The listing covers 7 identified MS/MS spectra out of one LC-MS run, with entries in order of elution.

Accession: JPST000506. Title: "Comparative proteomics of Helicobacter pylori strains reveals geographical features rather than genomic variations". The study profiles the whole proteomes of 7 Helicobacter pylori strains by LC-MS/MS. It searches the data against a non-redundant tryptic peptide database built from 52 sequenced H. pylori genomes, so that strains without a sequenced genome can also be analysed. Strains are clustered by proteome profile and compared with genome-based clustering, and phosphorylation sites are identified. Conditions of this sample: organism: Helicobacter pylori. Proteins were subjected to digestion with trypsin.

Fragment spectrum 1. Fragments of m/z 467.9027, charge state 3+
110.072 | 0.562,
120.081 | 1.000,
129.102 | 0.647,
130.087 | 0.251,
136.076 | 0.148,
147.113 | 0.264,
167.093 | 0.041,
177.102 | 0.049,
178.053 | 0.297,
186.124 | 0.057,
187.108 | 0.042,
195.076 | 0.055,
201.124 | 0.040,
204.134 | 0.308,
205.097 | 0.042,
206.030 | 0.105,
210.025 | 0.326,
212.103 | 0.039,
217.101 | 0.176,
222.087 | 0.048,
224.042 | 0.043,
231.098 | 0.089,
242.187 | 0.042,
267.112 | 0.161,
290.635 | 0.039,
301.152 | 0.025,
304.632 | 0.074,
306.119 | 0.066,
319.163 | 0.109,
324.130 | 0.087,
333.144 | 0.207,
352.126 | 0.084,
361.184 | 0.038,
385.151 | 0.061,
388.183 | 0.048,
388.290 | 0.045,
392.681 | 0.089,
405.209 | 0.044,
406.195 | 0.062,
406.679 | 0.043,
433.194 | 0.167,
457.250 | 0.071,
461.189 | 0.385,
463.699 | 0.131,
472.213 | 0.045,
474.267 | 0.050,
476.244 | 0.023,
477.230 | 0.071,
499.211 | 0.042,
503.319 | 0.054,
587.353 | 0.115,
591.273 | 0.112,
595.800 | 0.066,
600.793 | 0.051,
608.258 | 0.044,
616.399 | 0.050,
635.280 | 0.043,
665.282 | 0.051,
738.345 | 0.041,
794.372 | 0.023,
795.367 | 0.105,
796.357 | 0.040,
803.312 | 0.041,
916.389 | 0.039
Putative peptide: NPGGYC[Carbamidomethyl]HIDLKK [99%]
Explained peaks:
110.072 | 0.562 (imm H),
120.081 | 1.000 (unknown),
129.102 | 0.647 (y1-H2O),
130.087 | 0.251 (y1-NH3),
136.076 | 0.148 (imm Y),
147.113 | 0.264 (y1),
167.093 | 0.041 (unknown),
177.102 | 0.049 (unknown),
178.053 | 0.297 (unknown),
186.124 | 0.057 (unknown),
187.108 | 0.042 (unknown),
195.076 | 0.055 (b2-NH3),
201.124 | 0.040 (unknown),
204.134 | 0.308 (unknown),
205.097 | 0.042 (unknown),
206.030 | 0.105 (unknown),
210.025 | 0.326 (unknown),
212.103 | 0.039 (b2),
217.101 | 0.176 (unknown),
222.087 | 0.048 (unknown),
224.042 | 0.043 (unknown),
231.098 | 0.089 (unknown),
242.187 | 0.042 (unknown),
267.112 | 0.161 (unknown),
290.635 | 0.039 (unknown),
301.152 | 0.025 (unknown),
304.632 | 0.074 (unknown),
306.119 | 0.066 (unknown),
319.163 | 0.109 (unknown),
324.130 | 0.087 (unknown),
333.144 | 0.207 (unknown),
352.126 | 0.084 (unknown),
361.184 | 0.038 (unknown),
385.151 | 0.061 (unknown),
388.183 | 0.048 (unknown),
388.290 | 0.045 (y3),
392.681 | 0.089 (unknown),
405.209 | 0.044 (unknown),
406.195 | 0.062 (unknown),
406.679 | 0.043 (unknown),
433.194 | 0.167 (unknown),
457.250 | 0.071 (y7²⁺),
461.189 | 0.385 (unknown),
463.699 | 0.131 (unknown),
472.213 | 0.045 (unknown),
474.267 | 0.050 (unknown),
476.244 | 0.023 (unknown),
477.230 | 0.071 (unknown),
499.211 | 0.042 (unknown),
503.319 | 0.054 (y4),
587.353 | 0.115 (unknown),
591.273 | 0.112 (unknown),
595.800 | 0.066 (y10²⁺),
600.793 | 0.051 (unknown),
608.258 | 0.044 (unknown),
616.399 | 0.050 (y5),
635.280 | 0.043 (unknown),
665.282 | 0.051 (unknown),
738.345 | 0.041 (unknown),
794.372 | 0.023 (unknown),
795.367 | 0.105 (unknown),
796.357 | 0.040 (unknown),
803.312 | 0.041 (unknown),
916.389 | 0.039 (unknown)

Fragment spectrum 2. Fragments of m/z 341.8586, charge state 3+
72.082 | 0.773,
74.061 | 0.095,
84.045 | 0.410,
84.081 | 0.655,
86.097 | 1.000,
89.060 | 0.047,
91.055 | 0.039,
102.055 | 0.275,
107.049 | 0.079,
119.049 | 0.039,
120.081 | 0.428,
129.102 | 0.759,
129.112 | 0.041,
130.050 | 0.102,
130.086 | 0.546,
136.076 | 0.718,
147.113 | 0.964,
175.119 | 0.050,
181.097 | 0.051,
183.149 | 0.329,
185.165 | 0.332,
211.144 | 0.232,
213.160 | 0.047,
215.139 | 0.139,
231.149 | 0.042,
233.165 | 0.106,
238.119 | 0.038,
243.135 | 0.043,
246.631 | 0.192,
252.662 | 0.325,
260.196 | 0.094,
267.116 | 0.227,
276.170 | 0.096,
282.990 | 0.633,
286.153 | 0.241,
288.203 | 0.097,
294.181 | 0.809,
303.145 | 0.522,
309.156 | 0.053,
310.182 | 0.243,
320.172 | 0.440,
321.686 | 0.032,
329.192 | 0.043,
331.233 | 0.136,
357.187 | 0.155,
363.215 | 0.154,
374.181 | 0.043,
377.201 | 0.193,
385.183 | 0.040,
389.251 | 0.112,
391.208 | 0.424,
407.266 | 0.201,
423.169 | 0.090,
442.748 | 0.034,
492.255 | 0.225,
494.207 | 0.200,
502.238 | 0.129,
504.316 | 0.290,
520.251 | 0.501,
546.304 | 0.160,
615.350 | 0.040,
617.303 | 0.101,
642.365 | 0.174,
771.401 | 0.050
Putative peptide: YRAEPIFK [99%]
Explained peaks:
72.082 | 0.773 (unknown),
74.061 | 0.095 (y1²⁺),
84.045 | 0.410 (imm E-H2O),
84.081 | 0.655 (imm K-NH3),
86.097 | 1.000 (imm L/I),
89.060 | 0.047 (unknown),
91.055 | 0.039 (unknown),
102.055 | 0.275 (imm E),
107.049 | 0.079 (unknown),
119.049 | 0.039 (unknown),
120.081 | 0.428 (imm F),
129.102 | 0.759 (y1-H2O),
129.112 | 0.041 (imm R),
130.050 | 0.102 (unknown),
130.086 | 0.546 (y1-NH3),
136.076 | 0.718 (imm Y),
147.113 | 0.964 (y1),
175.119 | 0.050 (unknown),
181.097 | 0.051 (unknown),
183.149 | 0.329 (PI-CO internal),
185.165 | 0.332 (unknown),
211.144 | 0.232 (PI internal),
213.160 | 0.047 (unknown),
215.139 | 0.139 (unknown),
231.149 | 0.042 (unknown),
233.165 | 0.106 (unknown),
238.119 | 0.038 (unknown),
243.135 | 0.043 (unknown),
246.631 | 0.192 (unknown),
252.662 | 0.325 (y4²⁺),
260.196 | 0.094 (unknown),
267.116 | 0.227 (unknown),
276.170 | 0.096 (y2-H2O),
282.990 | 0.633 (unknown),
286.153 | 0.241 (unknown),
288.203 | 0.097 (unknown),
294.181 | 0.809 (y2),
303.145 | 0.522 (b2-NH3),
309.156 | 0.053 (b5²⁺),
310.182 | 0.243 (unknown),
320.172 | 0.440 (b2),
321.686 | 0.032 (unknown),
329.192 | 0.043 (unknown),
331.233 | 0.136 (unknown),
357.187 | 0.155 (b6-NH3²⁺),
363.215 | 0.154 (a3),
374.181 | 0.043 (b3-NH3),
377.201 | 0.193 (unknown),
385.183 | 0.040 (unknown),
389.251 | 0.112 (y3-H2O),
391.208 | 0.424 (b3),
407.266 | 0.201 (y3),
423.169 | 0.090 (unknown),
442.748 | 0.034 (unknown),
492.255 | 0.225 (a4),
494.207 | 0.200 (unknown),
502.238 | 0.129 (b4-H2O),
504.316 | 0.290 (y4),
520.251 | 0.501 (b4),
546.304 | 0.160 (unknown),
615.350 | 0.040 (y5-H2O),
617.303 | 0.101 (b5),
642.365 | 0.174 (unknown),
771.401 | 0.050 (unknown)

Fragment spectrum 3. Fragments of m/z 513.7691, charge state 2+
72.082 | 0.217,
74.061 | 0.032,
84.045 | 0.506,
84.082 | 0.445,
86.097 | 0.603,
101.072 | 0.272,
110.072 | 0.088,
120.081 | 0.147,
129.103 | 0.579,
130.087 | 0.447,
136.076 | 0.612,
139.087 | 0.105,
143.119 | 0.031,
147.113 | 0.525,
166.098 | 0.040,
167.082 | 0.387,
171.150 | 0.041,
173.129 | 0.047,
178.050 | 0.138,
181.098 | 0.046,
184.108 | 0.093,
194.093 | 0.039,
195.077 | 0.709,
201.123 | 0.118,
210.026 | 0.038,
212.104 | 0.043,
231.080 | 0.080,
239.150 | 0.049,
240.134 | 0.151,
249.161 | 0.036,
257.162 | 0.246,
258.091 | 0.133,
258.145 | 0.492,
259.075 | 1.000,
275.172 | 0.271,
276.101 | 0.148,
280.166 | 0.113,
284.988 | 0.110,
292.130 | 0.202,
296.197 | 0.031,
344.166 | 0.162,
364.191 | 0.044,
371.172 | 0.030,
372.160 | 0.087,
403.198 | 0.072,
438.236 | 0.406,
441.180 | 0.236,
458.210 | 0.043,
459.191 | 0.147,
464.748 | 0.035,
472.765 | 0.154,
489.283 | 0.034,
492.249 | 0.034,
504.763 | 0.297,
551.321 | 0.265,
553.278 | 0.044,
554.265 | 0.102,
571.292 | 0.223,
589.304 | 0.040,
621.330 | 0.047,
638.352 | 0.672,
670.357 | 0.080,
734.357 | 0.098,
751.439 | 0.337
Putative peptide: QM[Oxidation]ISLYQK [99%]
Explained peaks:
72.082 | 0.217 (unknown),
74.061 | 0.032 (unknown),
84.045 | 0.506 (imm Q-NH3),
84.082 | 0.445 (imm K-NH3),
86.097 | 0.603 (imm L/I),
101.072 | 0.272 (a1),
110.072 | 0.088 (unknown),
120.081 | 0.147 (unknown),
129.103 | 0.579 (y1-H2O),
130.087 | 0.447 (y1-NH3),
136.076 | 0.612 (imm Y),
139.087 | 0.105 (unknown),
143.119 | 0.031 (unknown),
147.113 | 0.525 (y1),
166.098 | 0.040 (unknown),
167.082 | 0.387 (unknown),
171.150 | 0.041 (unknown),
173.129 | 0.047 (IS-CO internal),
178.050 | 0.138 (unknown),
181.098 | 0.046 (unknown),
184.108 | 0.093 (unknown),
194.093 | 0.039 (unknown),
195.077 | 0.709 (unknown),
201.123 | 0.118 (IS internal),
210.026 | 0.038 (unknown),
212.104 | 0.043 (b2-CH4SO),
231.080 | 0.080 (unknown),
239.150 | 0.049 (unknown),
240.134 | 0.151 (unknown),
249.161 | 0.036 (unknown),
257.162 | 0.246 (y2-H2O),
258.091 | 0.133 (b2-H2O),
258.145 | 0.492 (y2-NH3),
259.075 | 1.000 (b2-NH3),
275.172 | 0.271 (y2),
276.101 | 0.148 (b2),
280.166 | 0.113 (unknown),
284.988 | 0.110 (unknown),
292.130 | 0.202 (YQ internal),
296.197 | 0.031 (unknown),
344.166 | 0.162 (unknown),
364.191 | 0.044 (unknown),
371.172 | 0.030 (b3-H2O),
372.160 | 0.087 (b3-NH3),
403.198 | 0.072 (unknown),
438.236 | 0.406 (y3),
441.180 | 0.236 (unknown),
458.210 | 0.043 (b4-H2O),
459.191 | 0.147 (b4-NH3),
464.748 | 0.035 (unknown),
472.765 | 0.154 (unknown),
489.283 | 0.034 (unknown),
492.249 | 0.034 (SLYQ internal),
504.763 | 0.297 (parent-H2O²⁺),
551.321 | 0.265 (y4),
553.278 | 0.044 (unknown),
554.265 | 0.102 (unknown),
571.292 | 0.223 (b5-H2O),
589.304 | 0.040 (b5),
621.330 | 0.047 (y5-NH3),
638.352 | 0.672 (y5),
670.357 | 0.080 (unknown),
734.357 | 0.098 (b6-H2O),
751.439 | 0.337 (y6)

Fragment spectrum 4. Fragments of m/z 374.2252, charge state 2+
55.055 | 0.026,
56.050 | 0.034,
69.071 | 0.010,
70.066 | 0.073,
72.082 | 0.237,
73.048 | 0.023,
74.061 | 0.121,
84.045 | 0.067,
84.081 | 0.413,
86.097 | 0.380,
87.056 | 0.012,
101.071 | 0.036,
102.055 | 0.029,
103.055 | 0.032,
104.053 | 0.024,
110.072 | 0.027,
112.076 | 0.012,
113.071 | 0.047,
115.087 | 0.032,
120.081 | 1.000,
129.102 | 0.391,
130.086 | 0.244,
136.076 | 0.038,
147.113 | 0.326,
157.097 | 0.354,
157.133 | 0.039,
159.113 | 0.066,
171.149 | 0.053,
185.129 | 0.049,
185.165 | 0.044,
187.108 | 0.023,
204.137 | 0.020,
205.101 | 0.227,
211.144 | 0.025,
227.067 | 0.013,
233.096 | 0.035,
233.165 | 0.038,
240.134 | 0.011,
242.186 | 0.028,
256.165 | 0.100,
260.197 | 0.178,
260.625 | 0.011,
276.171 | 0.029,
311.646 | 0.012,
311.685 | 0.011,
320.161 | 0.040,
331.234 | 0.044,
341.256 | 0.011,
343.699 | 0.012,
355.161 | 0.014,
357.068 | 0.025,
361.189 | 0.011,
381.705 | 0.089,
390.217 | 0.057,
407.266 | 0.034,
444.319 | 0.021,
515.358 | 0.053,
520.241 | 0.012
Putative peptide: TMALALK [99%]
Explained peaks:
55.055 | 0.026 (unknown),
56.050 | 0.034 (unknown),
69.071 | 0.010 (unknown),
70.066 | 0.073 (unknown),
72.082 | 0.237 (unknown),
73.048 | 0.023 (unknown),
74.061 | 0.121 (a1),
84.045 | 0.067 (unknown),
84.081 | 0.413 (imm K-NH3),
86.097 | 0.380 (imm L/I),
87.056 | 0.012 (unknown),
101.071 | 0.036 (unknown),
102.055 | 0.029 (unknown),
103.055 | 0.032 (unknown),
104.053 | 0.024 (imm M),
110.072 | 0.027 (unknown),
112.076 | 0.012 (unknown),
113.071 | 0.047 (unknown),
115.087 | 0.032 (unknown),
120.081 | 1.000 (unknown),
129.102 | 0.391 (y1-H2O),
130.086 | 0.244 (y1-NH3),
136.076 | 0.038 (unknown),
147.113 | 0.326 (y1),
157.097 | 0.354 (unknown),
157.133 | 0.039 (unknown),
159.113 | 0.066 (unknown),
171.149 | 0.053 (unknown),
185.129 | 0.049 (unknown),
185.165 | 0.044 (unknown),
187.108 | 0.023 (unknown),
204.137 | 0.020 (unknown),
205.101 | 0.227 (a2),
211.144 | 0.025 (unknown),
227.067 | 0.013 (unknown),
233.096 | 0.035 (b2),
233.165 | 0.038 (unknown),
240.134 | 0.011 (unknown),
242.186 | 0.028 (y2-H2O),
256.165 | 0.100 (ALA internal),
260.197 | 0.178 (y2),
260.625 | 0.011 (unknown),
276.171 | 0.029 (unknown),
311.646 | 0.012 (unknown),
311.685 | 0.011 (unknown),
320.161 | 0.040 (unknown),
331.234 | 0.044 (y3),
341.256 | 0.011 (unknown),
343.699 | 0.012 (unknown),
355.161 | 0.014 (unknown),
357.068 | 0.025 (unknown),
361.189 | 0.011 (unknown),
381.705 | 0.089 (unknown),
390.217 | 0.057 (unknown),
407.266 | 0.034 (unknown),
444.319 | 0.021 (y4),
515.358 | 0.053 (y5),
520.241 | 0.012 (unknown)

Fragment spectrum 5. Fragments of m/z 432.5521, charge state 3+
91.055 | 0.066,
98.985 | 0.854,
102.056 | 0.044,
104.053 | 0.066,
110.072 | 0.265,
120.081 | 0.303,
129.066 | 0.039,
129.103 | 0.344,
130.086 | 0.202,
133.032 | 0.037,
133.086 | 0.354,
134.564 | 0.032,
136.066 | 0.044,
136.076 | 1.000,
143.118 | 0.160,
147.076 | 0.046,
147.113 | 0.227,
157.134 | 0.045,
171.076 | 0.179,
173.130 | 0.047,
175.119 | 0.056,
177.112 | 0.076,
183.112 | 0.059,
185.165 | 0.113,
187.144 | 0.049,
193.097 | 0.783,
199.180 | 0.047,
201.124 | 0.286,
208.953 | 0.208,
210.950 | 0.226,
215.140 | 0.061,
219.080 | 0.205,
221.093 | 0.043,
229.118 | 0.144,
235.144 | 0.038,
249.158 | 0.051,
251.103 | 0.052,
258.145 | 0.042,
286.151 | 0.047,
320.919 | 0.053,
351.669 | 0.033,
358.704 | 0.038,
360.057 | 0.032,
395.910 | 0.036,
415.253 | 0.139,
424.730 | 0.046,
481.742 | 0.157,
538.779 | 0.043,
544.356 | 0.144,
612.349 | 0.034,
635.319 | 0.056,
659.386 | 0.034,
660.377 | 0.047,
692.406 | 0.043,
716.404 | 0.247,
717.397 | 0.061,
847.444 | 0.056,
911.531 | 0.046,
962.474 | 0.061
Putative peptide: GYIDMGDGALRK [99%]
Explained peaks:
91.055 | 0.066 (unknown),
98.985 | 0.854 (unknown),
102.056 | 0.044 (unknown),
104.053 | 0.066 (imm M),
110.072 | 0.265 (unknown),
120.081 | 0.303 (unknown),
129.066 | 0.039 (unknown),
129.103 | 0.344 (y1-H2O),
130.086 | 0.202 (y1-NH3),
133.032 | 0.037 (unknown),
133.086 | 0.354 (unknown),
134.564 | 0.032 (unknown),
136.066 | 0.044 (unknown),
136.076 | 1.000 (imm Y),
143.118 | 0.160 (unknown),
147.076 | 0.046 (unknown),
147.113 | 0.227 (y1),
157.134 | 0.045 (unknown),
171.076 | 0.179 (unknown),
173.130 | 0.047 (unknown),
175.119 | 0.056 (unknown),
177.112 | 0.076 (unknown),
183.112 | 0.059 (unknown),
185.165 | 0.113 (unknown),
187.144 | 0.049 (unknown),
193.097 | 0.783 (a2),
199.180 | 0.047 (unknown),
201.124 | 0.286 (unknown),
208.953 | 0.208 (unknown),
210.950 | 0.226 (unknown),
215.140 | 0.061 (unknown),
219.080 | 0.205 (unknown),
221.093 | 0.043 (b2),
229.118 | 0.144 (unknown),
235.144 | 0.038 (unknown),
249.158 | 0.051 (unknown),
251.103 | 0.052 (unknown),
258.145 | 0.042 (unknown),
286.151 | 0.047 (unknown),
320.919 | 0.053 (unknown),
351.669 | 0.033 (unknown),
358.704 | 0.038 (y7²⁺),
360.057 | 0.032 (unknown),
395.910 | 0.036 (unknown),
415.253 | 0.139 (unknown),
424.730 | 0.046 (unknown),
481.742 | 0.157 (y9²⁺),
538.779 | 0.043 (unknown),
544.356 | 0.144 (y5),
612.349 | 0.034 (unknown),
635.319 | 0.056 (unknown),
659.386 | 0.034 (y6),
660.377 | 0.047 (unknown),
692.406 | 0.043 (unknown),
716.404 | 0.247 (y7),
717.397 | 0.061 (unknown),
847.444 | 0.056 (y8),
911.531 | 0.046 (unknown),
962.474 | 0.061 (y9)

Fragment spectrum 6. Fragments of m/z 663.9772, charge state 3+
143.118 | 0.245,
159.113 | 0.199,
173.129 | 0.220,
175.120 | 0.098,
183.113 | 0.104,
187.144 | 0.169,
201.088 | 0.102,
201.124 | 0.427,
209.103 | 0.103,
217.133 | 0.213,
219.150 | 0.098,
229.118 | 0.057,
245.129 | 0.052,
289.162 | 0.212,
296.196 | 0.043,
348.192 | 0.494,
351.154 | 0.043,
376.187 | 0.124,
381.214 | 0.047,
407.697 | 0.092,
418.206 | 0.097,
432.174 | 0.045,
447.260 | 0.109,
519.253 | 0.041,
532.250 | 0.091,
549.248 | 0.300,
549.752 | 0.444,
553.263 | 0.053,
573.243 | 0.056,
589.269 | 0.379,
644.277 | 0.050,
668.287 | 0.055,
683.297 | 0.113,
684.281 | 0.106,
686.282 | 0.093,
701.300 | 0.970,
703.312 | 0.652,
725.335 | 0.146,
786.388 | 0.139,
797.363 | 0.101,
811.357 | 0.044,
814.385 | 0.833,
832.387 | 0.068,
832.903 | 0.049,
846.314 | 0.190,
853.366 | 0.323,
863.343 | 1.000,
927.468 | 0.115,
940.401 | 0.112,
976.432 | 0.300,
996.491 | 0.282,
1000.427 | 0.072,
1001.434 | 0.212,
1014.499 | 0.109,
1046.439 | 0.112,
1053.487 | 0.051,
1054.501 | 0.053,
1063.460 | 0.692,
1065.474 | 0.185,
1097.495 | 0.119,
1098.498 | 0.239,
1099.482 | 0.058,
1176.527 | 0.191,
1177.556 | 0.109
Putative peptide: HAYNSAGILSLC[Carbamidomethyl]NGNENR [99%]
Explained peaks:
143.118 | 0.245 (unknown),
159.113 | 0.199 (unknown),
173.129 | 0.220 (LS-CO internal),
175.120 | 0.098 (y1),
183.113 | 0.104 (LS-H2O internal),
187.144 | 0.169 (unknown),
201.088 | 0.102 (unknown),
201.124 | 0.427 (LS internal),
209.103 | 0.103 (b2),
217.133 | 0.213 (unknown),
219.150 | 0.098 (unknown),
229.118 | 0.057 (unknown),
245.129 | 0.052 (unknown),
289.162 | 0.212 (y2),
296.196 | 0.043 (unknown),
348.192 | 0.494 (unknown),
351.154 | 0.043 (b7²⁺),
376.187 | 0.124 (unknown),
381.214 | 0.047 (unknown),
407.697 | 0.092 (b8²⁺),
418.206 | 0.097 (y3),
432.174 | 0.045 (y7²⁺),
447.260 | 0.109 (unknown),
519.253 | 0.041 (unknown),
532.250 | 0.091 (y4),
549.248 | 0.300 (unknown),
549.752 | 0.444 (unknown),
553.263 | 0.053 (unknown),
573.243 | 0.056 (b5),
589.269 | 0.379 (y5),
644.277 | 0.050 (b6),
668.287 | 0.055 (unknown),
683.297 | 0.113 (b7-H2O),
684.281 | 0.106 (unknown),
686.282 | 0.093 (y6-NH3),
701.300 | 0.970 (b7),
703.312 | 0.652 (y6),
725.335 | 0.146 (unknown),
786.388 | 0.139 (a8),
797.363 | 0.101 (b8-NH3),
811.357 | 0.044 (unknown),
814.385 | 0.833 (b8),
832.387 | 0.068 (unknown),
832.903 | 0.049 (unknown),
846.314 | 0.190 (y7-NH3),
853.366 | 0.323 (unknown),
863.343 | 1.000 (y7),
927.468 | 0.115 (b9),
940.401 | 0.112 (unknown),
976.432 | 0.300 (y8),
996.491 | 0.282 (b10-H2O),
1000.427 | 0.072 (unknown),
1001.434 | 0.212 (unknown),
1014.499 | 0.109 (b10),
1046.439 | 0.112 (y9-NH3),
1053.487 | 0.051 (unknown),
1054.501 | 0.053 (unknown),
1063.460 | 0.692 (y9),
1065.474 | 0.185 (unknown),
1097.495 | 0.119 (unknown),
1098.498 | 0.239 (unknown),
1099.482 | 0.058 (unknown),
1176.527 | 0.191 (unknown),
1177.556 | 0.109 (unknown)
Apparently also in the isolation window: EVPFGQDGDFSK, charge 2, m/z 663.30; its peaks: b2 at 229.12 | y3 at 381.21 | y5 at 553.26 | y6 at 668.29 | y8 at 853.37 | y10 at 1097.50

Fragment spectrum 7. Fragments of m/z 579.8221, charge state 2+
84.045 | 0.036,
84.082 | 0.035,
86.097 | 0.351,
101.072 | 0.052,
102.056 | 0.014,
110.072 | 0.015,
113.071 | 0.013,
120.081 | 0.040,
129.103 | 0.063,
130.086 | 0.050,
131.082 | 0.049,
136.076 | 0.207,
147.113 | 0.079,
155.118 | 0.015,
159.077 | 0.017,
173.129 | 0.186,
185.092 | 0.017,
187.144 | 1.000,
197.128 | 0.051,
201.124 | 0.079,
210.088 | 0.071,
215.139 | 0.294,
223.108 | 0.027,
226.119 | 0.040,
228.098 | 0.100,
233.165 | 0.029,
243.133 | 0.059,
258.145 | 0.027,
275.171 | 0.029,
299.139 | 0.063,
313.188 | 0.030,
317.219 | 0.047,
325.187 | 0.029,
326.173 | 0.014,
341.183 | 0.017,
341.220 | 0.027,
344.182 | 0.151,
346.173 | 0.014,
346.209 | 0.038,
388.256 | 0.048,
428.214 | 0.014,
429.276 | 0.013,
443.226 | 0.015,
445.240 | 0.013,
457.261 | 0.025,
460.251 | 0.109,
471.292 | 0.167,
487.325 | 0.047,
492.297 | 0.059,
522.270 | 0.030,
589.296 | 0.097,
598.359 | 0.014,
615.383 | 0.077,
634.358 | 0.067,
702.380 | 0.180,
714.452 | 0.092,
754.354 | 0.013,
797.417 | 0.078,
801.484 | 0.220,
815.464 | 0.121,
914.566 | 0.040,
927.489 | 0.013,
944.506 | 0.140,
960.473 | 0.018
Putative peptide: TLEILENAQK [99%]
Explained peaks:
84.045 | 0.036 (imm E-H2O),
84.082 | 0.035 (imm K-NH3),
86.097 | 0.351 (imm L/I),
101.072 | 0.052 (imm Q),
102.056 | 0.014 (imm E),
110.072 | 0.015 (unknown),
113.071 | 0.013 (unknown),
120.081 | 0.040 (unknown),
129.103 | 0.063 (y1-H2O),
130.086 | 0.050 (y1-NH3),
131.082 | 0.049 (unknown),
136.076 | 0.207 (unknown),
147.113 | 0.079 (y1),
155.118 | 0.015 (unknown),
159.077 | 0.017 (unknown),
173.129 | 0.186 (unknown),
185.092 | 0.017 (unknown),
187.144 | 1.000 (a2),
197.128 | 0.051 (b2-H2O),
201.124 | 0.079 (unknown),
210.088 | 0.071 (unknown),
215.139 | 0.294 (b2),
223.108 | 0.027 (unknown),
226.119 | 0.040 (unknown),
228.098 | 0.100 (unknown),
233.165 | 0.029 (unknown),
243.133 | 0.059 (LE internal),
258.145 | 0.027 (y2-NH3),
275.171 | 0.029 (y2),
299.139 | 0.063 (unknown),
313.188 | 0.030 (unknown),
317.219 | 0.047 (unknown),
325.187 | 0.029 (unknown),
326.173 | 0.014 (b3-H2O),
341.183 | 0.017 (unknown),
341.220 | 0.027 (unknown),
344.182 | 0.151 (b3),
346.173 | 0.014 (unknown),
346.209 | 0.038 (y3),
388.256 | 0.048 (unknown),
428.214 | 0.014 (LENA internal),
429.276 | 0.013 (unknown),
443.226 | 0.015 (y4-NH3),
445.240 | 0.013 (unknown),
457.261 | 0.025 (unknown),
460.251 | 0.109 (y4),
471.292 | 0.167 (unknown),
487.325 | 0.047 (unknown),
492.297 | 0.059 (unknown),
522.270 | 0.030 (unknown),
589.296 | 0.097 (y5),
598.359 | 0.014 (unknown),
615.383 | 0.077 (unknown),
634.358 | 0.067 (unknown),
702.380 | 0.180 (y6),
714.452 | 0.092 (unknown),
754.354 | 0.013 (unknown),
797.417 | 0.078 (unknown),
801.484 | 0.220 (unknown),
815.464 | 0.121 (y7),
914.566 | 0.040 (unknown),
927.489 | 0.013 (unknown),
944.506 | 0.140 (y8),
960.473 | 0.018 (unknown)
Apparently also in the isolation window: ASSLSVQVAGLK, charge 2, m/z 580.34; its peaks: b2 at 159.08 | y3 at 317.22 | y4 at 388.26 | y5 at 487.33 | y6 at 615.38 | y7 at 714.45 | y8 at 801.48 | y9 at 914.57